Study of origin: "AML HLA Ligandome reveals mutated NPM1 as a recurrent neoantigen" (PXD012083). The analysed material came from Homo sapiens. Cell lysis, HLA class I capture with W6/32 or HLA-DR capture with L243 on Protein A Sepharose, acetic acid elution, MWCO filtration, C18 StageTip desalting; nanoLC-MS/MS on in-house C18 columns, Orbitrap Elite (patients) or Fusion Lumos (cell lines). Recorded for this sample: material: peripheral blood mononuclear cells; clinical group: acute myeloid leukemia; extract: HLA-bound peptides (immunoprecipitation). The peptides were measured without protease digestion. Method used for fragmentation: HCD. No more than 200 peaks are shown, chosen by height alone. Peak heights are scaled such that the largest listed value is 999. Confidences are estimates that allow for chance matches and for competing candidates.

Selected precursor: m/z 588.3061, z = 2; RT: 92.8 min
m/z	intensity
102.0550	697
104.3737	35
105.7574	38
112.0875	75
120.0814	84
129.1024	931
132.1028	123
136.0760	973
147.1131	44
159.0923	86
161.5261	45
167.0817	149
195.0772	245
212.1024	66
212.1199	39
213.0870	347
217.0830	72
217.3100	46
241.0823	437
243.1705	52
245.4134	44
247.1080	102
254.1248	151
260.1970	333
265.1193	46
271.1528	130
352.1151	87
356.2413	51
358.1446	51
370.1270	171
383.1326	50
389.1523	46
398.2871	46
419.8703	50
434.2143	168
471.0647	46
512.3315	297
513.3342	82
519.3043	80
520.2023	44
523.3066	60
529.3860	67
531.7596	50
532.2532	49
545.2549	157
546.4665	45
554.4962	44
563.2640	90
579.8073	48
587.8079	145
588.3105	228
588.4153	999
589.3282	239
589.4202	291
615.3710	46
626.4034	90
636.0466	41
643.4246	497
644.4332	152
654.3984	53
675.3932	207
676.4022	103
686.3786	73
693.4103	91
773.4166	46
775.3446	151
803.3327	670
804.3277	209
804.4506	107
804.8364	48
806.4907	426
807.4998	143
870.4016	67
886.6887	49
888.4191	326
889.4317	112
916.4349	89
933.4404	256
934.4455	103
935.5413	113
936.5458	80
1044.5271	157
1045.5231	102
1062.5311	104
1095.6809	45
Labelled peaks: y1 at 132.1028, y2 at 260.1970, y4 at 529.3860, y5 at 643.4246, y6 at 806.4907, y7 at 935.5413, b2 at 241.0823, b3 at 370.1270, b6 at 803.3327, b7 at 916.4349, b8 at 1044.5271, y2-NH3 at 243.1705, y5-NH3 at 626.4034, b3-H2O at 352.1151, a2 at 213.0870, a6 at 775.3446, a7 at 888.4191, parent-NH3++ at 579.8073, parent++ at 588.3105, internal-NR at 271.1528, internal-RIK at 398.2871, internal-YNR at 434.2143, internal-NRIK at 512.3315, internal-EYNR at 563.2640, E immonium at 102.0550, R-NH3 immonium at 112.0875, Y immonium at 136.0760, internal-NRIK M+1 at 513.3342, y5 M+1 at 644.4332, y6 M+1 at 807.4998, y7 M+1 at 936.5458, b8 M+1 at 1045.5231
Peptide call: (pyro)-QEEYNRIKI
Chance of being right: 0.99
Runners-up: n/a
Formula: C52H82N14O17 | Mass error: -0.5 ppm | Explained intensity: 53% | Backbone bonds with an ion: 7 of 8 | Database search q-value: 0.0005 | Species: Homo sapiens | Measured neutral mass: 1174.598 Da | Order not fixed by the main ion series: Q1-E2